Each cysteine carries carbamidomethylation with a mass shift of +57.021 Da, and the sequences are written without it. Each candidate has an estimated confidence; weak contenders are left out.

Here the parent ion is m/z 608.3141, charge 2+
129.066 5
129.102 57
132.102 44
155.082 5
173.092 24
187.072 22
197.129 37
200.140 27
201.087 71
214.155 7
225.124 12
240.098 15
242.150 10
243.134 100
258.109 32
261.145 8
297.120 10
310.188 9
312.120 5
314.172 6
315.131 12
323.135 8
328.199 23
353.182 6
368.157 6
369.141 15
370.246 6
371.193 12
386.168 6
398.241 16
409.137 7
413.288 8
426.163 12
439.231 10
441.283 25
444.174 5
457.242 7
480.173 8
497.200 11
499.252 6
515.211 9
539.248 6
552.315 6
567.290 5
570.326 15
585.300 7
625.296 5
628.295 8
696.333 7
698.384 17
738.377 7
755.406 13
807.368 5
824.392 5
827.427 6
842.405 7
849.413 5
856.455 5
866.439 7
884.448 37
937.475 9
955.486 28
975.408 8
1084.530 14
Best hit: AKQIEQGEAEL 99%
Chemical formula: C51H86N14O20 | Explained intensity: 69% | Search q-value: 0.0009 | From protein: Vitellogenin-6 (vit-6, P18948) | Species: Caenorhabditis elegans | Neutral mass: 1214.614 Da | Cleavage: one end was not made by the enzyme | Residues the ladder does not order: A1-K2
Labelled peaks: {"132.102": "y1", "173.092": "int. EA-CO", "187.072": "int. GE", "200.140": "b2", "201.087": "int. EA", "214.155": "int. QI-CO", "240.098": "int. EQ-H2O", "242.150": "int. QI", "243.134": "y2-H2O", "258.109": "int. EQ", "261.145": "y2", "297.120": "int. EQG-H2O", "310.188": "b3-H2O", "314.172": "y3-H2O", "315.131": "int. EQG", "328.199": "b3", "353.182": "int. QIE-H2O", "370.246": "int. KQI", "371.193": "int. QIE", "386.168": "int. QGEA", "413.288": "a4", "441.283": "b4", "444.174": "int. EQGE", "499.252": "int. QIEQ", "552.315": "b5-H2O", "570.326": "b5", "628.295": "y6-H2O", "698.384": "b6", "738.377": "b7-NH3", "755.406": "b7", "856.455": "a8", "866.439": "b8-H2O", "884.448": "b8", "937.475": "b9-H2O", "955.486": "b9", "1084.530": "b10"}

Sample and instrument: Sample species: Caenorhabditis elegans. The sample: strain: syp-4::ha(ie29); gfp::cosa-1(meIs8); genotype: HA-tagged SYP-4, GFP-tagged COSA-1; material: meiotic nuclei from germline; time: young adult (48 hours after L1); medium: peptone-enriched nematode growth medium with E. coli OP50; treatment: bait: anti-HA antibody (SYP-4::HA); extract: anti-HA immunoprecipitation, in-gel digestion. The proteins underwent chymotrypsin digestion.